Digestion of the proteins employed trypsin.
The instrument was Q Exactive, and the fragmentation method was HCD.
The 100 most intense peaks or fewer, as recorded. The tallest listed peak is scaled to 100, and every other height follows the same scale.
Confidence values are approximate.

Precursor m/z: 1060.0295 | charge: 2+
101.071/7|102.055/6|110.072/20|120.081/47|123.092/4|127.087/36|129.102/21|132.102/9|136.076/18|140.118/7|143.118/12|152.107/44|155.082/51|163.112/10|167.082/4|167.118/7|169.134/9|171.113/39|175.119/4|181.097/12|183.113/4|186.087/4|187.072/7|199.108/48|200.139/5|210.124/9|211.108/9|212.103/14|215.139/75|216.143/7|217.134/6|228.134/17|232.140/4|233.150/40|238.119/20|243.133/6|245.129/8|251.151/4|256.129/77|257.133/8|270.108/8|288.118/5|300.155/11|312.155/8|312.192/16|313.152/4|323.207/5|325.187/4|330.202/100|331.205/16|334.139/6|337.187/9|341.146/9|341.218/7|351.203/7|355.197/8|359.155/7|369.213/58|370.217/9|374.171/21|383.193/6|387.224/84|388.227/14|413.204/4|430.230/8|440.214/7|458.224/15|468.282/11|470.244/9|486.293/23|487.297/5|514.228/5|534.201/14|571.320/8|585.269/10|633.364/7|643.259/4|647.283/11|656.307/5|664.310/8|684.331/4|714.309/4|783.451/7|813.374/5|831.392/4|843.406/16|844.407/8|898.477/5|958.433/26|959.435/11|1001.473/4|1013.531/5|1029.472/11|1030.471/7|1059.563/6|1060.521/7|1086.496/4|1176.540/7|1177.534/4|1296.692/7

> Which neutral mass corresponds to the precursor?
Taking the proton mass 1.00728 off the m/z and then multiplying by 2 gives 2118.044 Da.

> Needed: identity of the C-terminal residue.
Leucine or isoleucine, i.e. L/I.

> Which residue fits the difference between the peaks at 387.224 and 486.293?
The separation is 99.069, consistent with valine (V) at residue mass 99.068.

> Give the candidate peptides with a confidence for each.
AVEGTPFEC(cam)LK(cr)DAFVGPTL (confidence 0.90)

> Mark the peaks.
102.055 immonium E
120.081 immonium F
127.087 int. GP-CO
132.102 y1
143.118 a2
155.082 int. GP
171.113 b2
181.097 int. TP-H2O
187.072 int. EG
199.108 int. TP
215.139 y2-H2O
216.143 y2-H2O iso1
217.134 int. PF-CO
233.150 y2
238.119 int. GTP-H2O
245.129 int. PF
256.129 int. GTP
257.133 int. GTP iso1
270.108 int. EGT-H2O
288.118 int. EGT
300.155 b3
312.155 int. K(cr)D
312.192 y3-H2O
330.202 y3
331.205 y3 iso1
334.139 int. DAF
355.197 int. VGPT
369.213 y4-H2O
370.217 y4-H2O iso1
374.171 int. PFE
383.193 int. K(cr)DA
387.224 y4
388.227 y4 iso1
430.230 a5
440.214 b5-H2O
458.224 b5
468.282 y5-H2O
470.244 int. C(cam)LK(cr)
486.293 y5
487.297 y5 iso1
534.201 int. PFEC(cam)
585.269 int. C(cam)LK(cr)D
633.364 y6
647.283 int. PFEC(cam)L
684.331 b7-H2O
813.374 b8-H2O
831.392 b8
843.406 int. PFEC(cam)LK(cr)
844.407 int. PFEC(cam)LK(cr) iso1
1086.496 b10-H2O

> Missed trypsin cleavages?
Missed cleavages: none.

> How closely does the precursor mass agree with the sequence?
With a calculated m/z of 1060.0244, the error comes to +4.8 ppm.

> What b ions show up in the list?
b2, b3, b5 and b8.